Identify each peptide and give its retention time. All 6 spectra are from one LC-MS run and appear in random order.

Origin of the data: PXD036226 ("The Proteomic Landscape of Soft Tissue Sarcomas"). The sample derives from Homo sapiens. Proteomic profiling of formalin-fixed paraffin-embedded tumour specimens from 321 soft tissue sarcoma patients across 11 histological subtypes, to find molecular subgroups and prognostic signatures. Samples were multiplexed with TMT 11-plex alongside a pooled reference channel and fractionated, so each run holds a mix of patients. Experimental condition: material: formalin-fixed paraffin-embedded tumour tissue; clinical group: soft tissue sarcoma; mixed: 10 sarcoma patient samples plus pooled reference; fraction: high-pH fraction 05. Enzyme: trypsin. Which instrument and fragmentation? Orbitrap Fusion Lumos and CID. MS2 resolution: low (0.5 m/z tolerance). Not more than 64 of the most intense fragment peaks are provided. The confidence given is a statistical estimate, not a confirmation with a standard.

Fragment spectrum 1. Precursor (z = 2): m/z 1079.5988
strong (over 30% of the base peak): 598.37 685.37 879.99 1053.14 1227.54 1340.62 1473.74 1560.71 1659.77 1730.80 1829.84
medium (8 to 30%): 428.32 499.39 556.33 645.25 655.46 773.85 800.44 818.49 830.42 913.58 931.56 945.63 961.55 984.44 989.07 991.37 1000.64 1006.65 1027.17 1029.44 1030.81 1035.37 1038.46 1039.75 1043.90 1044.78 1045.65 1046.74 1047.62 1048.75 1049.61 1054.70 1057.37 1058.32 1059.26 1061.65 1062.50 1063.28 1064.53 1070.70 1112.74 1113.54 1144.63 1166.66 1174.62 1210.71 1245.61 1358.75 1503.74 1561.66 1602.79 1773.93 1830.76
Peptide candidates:
1. [+229.1629]-VVAVGYINEAIDEGNPLR (confidence 99%)
Ion assignments: 556.33: y5 | 685.37: y6 | 984.44: y9 | 1113.54: y10 | 1227.54: y11 | 1340.62: y12 | 1503.74: y13 | 1560.71: y14 | 1659.77: y15 | 830.42: y15^2 | 1730.80: y16 | 1829.84: y17 | 428.32: b2 | 598.37: b4 | 655.46: b5 | 818.49: b6 | 931.56: b7 | 1174.62: b9 | 1245.61: b10 | 1358.75: b11 | 1473.74: b12 | 1602.79: b13 | 1773.93: b15 | 499.39: b3 or y4 | 800.44: b6-H2O or y7 | 913.58: b7-H2O or y8 | 1070.70: precursor-H2O^2 | 1561.66: y14 isotope | 1830.76: y17 isotope
tR = 96.1 min

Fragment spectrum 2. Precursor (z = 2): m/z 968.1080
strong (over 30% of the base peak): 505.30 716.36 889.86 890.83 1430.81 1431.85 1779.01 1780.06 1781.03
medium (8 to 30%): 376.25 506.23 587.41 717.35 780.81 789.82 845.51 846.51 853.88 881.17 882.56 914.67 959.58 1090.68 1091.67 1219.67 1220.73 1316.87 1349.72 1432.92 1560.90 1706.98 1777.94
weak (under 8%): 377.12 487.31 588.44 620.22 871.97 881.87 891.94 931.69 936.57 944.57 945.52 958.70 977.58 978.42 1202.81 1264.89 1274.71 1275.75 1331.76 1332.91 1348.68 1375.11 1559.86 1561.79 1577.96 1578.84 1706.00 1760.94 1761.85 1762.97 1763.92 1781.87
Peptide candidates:
1. [+229.1629]-K[+229.1629]EEIK[+229.1629]DEK[+229.1629] (confidence 99%)
Ion assignments: 376.25: y1 | 505.30: y2 | 620.22: y3 | 977.58: y4 | 1090.68: y5 | 1219.67: y6 | 1348.68: y7 | 587.41: b1 | 716.36: b2 | 845.51: b3 | 958.70: b4 | 1430.81: b6 | 1559.86: b7 | 487.31: y2-H2O | 1202.81: y6-NH3 | 1331.76: y7-NH3 | 377.12: y1 isotope | 506.23: y2 isotope | 717.35: b2 isotope | 978.42: y4 isotope | 1220.73: y6 isotope
tR = 36.6 min

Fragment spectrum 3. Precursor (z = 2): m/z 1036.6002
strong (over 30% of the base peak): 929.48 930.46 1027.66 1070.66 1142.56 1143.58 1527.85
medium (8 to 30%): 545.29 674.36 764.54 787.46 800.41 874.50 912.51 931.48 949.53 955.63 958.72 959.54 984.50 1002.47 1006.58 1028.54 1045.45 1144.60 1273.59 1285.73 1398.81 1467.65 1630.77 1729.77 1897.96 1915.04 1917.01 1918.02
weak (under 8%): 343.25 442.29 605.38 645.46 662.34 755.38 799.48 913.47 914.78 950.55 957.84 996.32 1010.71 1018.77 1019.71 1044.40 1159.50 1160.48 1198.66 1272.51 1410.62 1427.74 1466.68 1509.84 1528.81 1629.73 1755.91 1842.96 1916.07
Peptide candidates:
1. [+229.1629]-SLDEISQPAQELK[+229.1629]R (confidence 99%)
Ion assignments: 645.46: y3 | 1070.66: y7 | 1198.66: y8 | 1285.73: y9 | 1398.81: y10 | 1527.85: y11 | 764.54: y11^2 | 1755.91: y13 | 545.29: b3 | 674.36: b4 | 787.46: b5 | 874.50: b6 | 1002.47: b7 | 1427.74: b11 | 1897.96: b13 | 949.53: b13^2 | 955.63: y6-H2O | 1509.84: y11-H2O | 755.38: y11-H2O^2 | 984.50: b7-H2O | 1410.62: b11-NH3 | 1027.66: precursor-H2O^2 | 1528.81: y11 isotope
tR = 60.2 min

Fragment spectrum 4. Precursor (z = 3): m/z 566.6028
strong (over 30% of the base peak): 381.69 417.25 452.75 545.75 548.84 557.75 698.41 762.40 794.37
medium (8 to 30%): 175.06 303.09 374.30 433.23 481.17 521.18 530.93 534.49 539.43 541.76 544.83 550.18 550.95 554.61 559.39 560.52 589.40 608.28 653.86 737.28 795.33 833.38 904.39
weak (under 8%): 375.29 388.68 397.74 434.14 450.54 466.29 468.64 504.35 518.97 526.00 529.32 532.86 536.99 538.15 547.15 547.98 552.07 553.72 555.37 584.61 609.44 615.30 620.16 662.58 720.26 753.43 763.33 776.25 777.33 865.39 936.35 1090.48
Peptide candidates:
1. [+229.1629]-EGGAAM[+15.9949]AAGESM[+15.9949]AQR (confidence 99%)
Ion assignments: 175.06: y1 | 303.09: y2 | 374.30: y3 | 521.18: y4 | 608.28: y5 | 737.28: y6 | 794.37: y7 | 397.74: y7^2 | 865.39: y8 | 433.23: y8^2 | 936.35: y9 | 468.64: y9^2 | 615.30: b5 | 381.69: b6^2 | 833.38: b7 | 417.25: b7^2 | 904.39: b8 | 452.75: b8^2 | 481.17: b9^2 | 1090.48: b10 | 545.75: b10^2 | 589.40: b11^2 | 698.41: b13^2 | 720.26: y6-NH3 | 777.33: y7-NH3 | 388.68: y7-H2O^2 | 653.86: b12-H2O^2 | 753.43: b14-H2O^2 | 762.40: b14^2 or b6 | 375.29: y3 isotope | 609.44: y5 isotope | 795.33: y7 isotope
tR = 25.7 min

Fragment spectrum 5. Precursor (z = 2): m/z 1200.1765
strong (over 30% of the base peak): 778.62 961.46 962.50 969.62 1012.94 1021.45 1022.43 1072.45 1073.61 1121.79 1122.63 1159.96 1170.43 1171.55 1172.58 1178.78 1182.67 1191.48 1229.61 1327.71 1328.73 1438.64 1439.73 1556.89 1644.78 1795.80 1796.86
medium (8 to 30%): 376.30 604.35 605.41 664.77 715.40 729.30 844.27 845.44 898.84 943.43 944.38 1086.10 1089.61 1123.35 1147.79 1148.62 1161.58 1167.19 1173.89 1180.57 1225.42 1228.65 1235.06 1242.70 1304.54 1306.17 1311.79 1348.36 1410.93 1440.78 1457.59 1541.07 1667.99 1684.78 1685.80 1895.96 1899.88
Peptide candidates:
1. [+229.1629]-EAATLEVERPLPMEVEK[+229.1629] (confidence 99%)
Ion assignments: 376.30: y1 | 604.35: y3 | 961.46: y6 | 1171.55: y8 | 1327.71: y9 | 664.77: y9^2 | 729.30: y10^2 | 778.62: y11^2 | 1684.78: y12 | 1021.45: y16^2 | 715.40: b5 | 844.27: b6 | 943.43: b7 | 1072.45: b8 | 1228.65: b9 | 1438.64: b11 | 1795.80: b14 | 1191.48: precursor-H2O^2 | 605.41: y3 isotope | 962.50: y6 isotope | 1073.61: b8 isotope | 1439.73: b11 isotope | 1796.86: b14 isotope
tR = 70.5 min

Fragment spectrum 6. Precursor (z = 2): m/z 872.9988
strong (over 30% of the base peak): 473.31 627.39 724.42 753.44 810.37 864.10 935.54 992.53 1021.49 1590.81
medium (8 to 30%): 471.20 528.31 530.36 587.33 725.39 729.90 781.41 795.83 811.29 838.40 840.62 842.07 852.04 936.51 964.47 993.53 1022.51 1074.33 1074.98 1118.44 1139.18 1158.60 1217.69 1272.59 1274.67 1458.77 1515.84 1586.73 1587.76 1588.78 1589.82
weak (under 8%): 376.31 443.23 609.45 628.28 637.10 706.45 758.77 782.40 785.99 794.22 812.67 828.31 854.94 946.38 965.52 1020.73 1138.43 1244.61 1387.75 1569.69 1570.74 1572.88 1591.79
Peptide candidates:
1. [+229.1629]-GPSGPQGPGGPPGPK[+229.1629] (confidence 99%)
Ion assignments: 376.31: y1 | 473.31: y2 | 530.36: y3 | 627.39: y4 | 724.42: y5 | 781.41: y6 | 838.40: y7 | 935.54: y8 | 992.53: y9 | 1217.69: y11 | 1274.67: y12 | 1458.77: y14 | 729.90: y14^2 | 471.20: b3 | 528.31: b4 | 753.44: b6 | 810.37: b7 | 964.47: b9 | 1021.49: b10 | 1118.44: b11 | 1272.59: b13 | 706.45: y5-H2O | 946.38: b9-H2O | 443.23: a3 | 1244.61: a13 | 864.10: precursor-H2O^2 | 628.28: y4 isotope | 811.29: b7 isotope | 936.51: y8 isotope | 965.52: b9 isotope | 993.53: y9 isotope | 1022.51: b10 isotope
tR = 40.5 min